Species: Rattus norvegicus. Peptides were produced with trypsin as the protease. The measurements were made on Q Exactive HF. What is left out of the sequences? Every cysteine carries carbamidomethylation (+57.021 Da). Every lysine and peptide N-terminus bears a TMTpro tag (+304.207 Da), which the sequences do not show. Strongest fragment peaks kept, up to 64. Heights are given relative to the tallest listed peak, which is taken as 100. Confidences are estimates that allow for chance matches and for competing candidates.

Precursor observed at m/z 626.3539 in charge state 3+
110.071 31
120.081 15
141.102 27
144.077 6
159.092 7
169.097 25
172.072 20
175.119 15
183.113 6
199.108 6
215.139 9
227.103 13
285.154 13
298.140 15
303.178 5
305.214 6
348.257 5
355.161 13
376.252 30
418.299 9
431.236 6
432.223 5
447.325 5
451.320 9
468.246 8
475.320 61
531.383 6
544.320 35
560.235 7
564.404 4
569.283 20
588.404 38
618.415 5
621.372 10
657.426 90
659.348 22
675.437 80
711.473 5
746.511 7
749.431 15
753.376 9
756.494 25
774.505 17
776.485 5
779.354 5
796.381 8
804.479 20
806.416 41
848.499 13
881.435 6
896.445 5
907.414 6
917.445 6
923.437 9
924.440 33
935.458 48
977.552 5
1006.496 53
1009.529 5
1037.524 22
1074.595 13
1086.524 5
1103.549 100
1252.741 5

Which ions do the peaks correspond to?
ion	m/z
y1+	175.119
y2+	303.178
y3+	431.236
y4+	544.320
y5+	659.348
y6+	806.416
y7+	935.458
y8+	1006.496
y9+	1103.549
y12+++	468.246
b1+	376.252
b2+	475.320
b3+	588.404
b4+	675.437
b5+	774.505
y7-H2O+	917.445
y9-NH3+	1086.524
b4-H2O+	657.426
b5-H2O+	756.494
a1+	348.257
a2+	447.325
a5+	746.511
internal PA-CO	141.102
internal PA	169.097
internal PAE	298.140
internal PAEFD	560.235
Imm-F	120.081
intact tag	305.214

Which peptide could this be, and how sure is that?
AVISVPAEFDLQQR
P(correct): 0.99